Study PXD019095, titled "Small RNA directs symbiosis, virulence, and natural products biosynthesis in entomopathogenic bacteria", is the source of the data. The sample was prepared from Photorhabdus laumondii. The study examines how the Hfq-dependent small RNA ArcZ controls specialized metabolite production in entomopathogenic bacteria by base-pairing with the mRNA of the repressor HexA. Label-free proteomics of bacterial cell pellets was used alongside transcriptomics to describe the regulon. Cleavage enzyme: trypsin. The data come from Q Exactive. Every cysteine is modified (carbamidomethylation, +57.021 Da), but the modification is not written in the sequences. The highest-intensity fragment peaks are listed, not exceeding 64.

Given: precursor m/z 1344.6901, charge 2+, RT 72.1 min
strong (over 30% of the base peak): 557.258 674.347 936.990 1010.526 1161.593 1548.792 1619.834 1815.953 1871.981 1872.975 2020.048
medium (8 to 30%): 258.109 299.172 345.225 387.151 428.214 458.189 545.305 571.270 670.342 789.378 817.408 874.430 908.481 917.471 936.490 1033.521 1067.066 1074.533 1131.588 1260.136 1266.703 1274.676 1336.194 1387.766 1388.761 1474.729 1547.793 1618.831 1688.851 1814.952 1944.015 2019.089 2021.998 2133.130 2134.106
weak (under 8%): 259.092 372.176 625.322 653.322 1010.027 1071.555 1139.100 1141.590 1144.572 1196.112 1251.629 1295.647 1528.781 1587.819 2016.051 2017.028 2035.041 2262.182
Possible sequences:
#1 VAQEEIFGPVACLLPFKDEAEGLR	near certain
Modifications: only the fixed ones
Chemical formula: C121H190N30O37S
Precursor mass error: +1.0 ppm
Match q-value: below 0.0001
Protein match: 5-carboxymethyl-2-hydroxymuconate semialdehyde dehydrogenase (hpaE, A0A6L9JJ76)
Protein positions: 378-401
Order not shown by the fragments: V1-Q3, P9-V10, P15-F16, A20-E21, G22-R24
Ion assignments:
  1161.593 y(10)
  557.258 b(5)
  1619.834 y(14) iso1
  1871.981 y(17)
  674.347 y(6)
  670.342 b(6)
  1814.952 y(16)
  1274.676 y(11)
  1618.831 y(14)
  345.225 y(3)
  789.378 y(7)
  1547.793 y(13)
  1388.761 y(12) iso1
  817.408 b(7)
  874.430 b(8)
  545.305 y(5)
  387.151 int QEE
  299.172 b(3)
  428.214 b(4)
  936.490 y(17)(2+)
  1387.766 y(12)
  458.189 int AQEE
  258.109 int QE
  917.471 y(8)
  1141.590 b(11)
  1010.027 y(18)(2+)
  372.176 int EEI
  653.322 b(6)-NH3
  1144.572 y(10)-NH3
  259.092 int EE